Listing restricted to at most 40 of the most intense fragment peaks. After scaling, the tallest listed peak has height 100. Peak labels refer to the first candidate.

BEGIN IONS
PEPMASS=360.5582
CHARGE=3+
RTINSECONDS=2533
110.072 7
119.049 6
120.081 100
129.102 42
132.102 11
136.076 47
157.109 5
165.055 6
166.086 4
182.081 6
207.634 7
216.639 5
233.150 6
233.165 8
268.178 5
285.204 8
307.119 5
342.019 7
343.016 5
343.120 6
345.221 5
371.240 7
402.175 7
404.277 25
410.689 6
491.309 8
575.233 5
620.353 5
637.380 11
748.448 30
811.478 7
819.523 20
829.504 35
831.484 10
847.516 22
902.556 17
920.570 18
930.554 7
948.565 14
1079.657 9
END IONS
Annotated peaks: {"F immonium": 120.08, "y1": 132.10, "b3-H2O++": 207.63, "b3++": 216.64, "y2": 233.15, "b2-NH3": 268.18, "b2": 285.20, "a3": 404.28, "b5": 620.35, "b6": 748.45, "a7": 819.52, "b7-H2O": 829.50, "b7": 847.52, "a8": 920.57, "b8-H2O": 930.55, "b8": 948.57, "precursor": 1079.66}
Suggested sequence: RKFSTKVTL (prob. 0.99)
PTMs: none
Elemental formula: C49H86N14O13
Precursor error: +2.7 ppm
Share of listed intensity explained: 58%
Cleavages seen: 6 of 8
Source protein: Cadherin-1 (CDH1, P12830)
Precursor neutral mass: 1078.653 Da
Order taken from the database: R1-K2, S4-T5

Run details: Species sampled: Homo sapiens. Conditions of this sample: material: primary tumor tissue (colon); clinical group: colorectal adenocarcinoma; extract: HLA class I peptides (W6/32 immunoprecipitation). The peptides under study were measured in the absence of a protease digestion step. Data acquired on Orbitrap Ascend.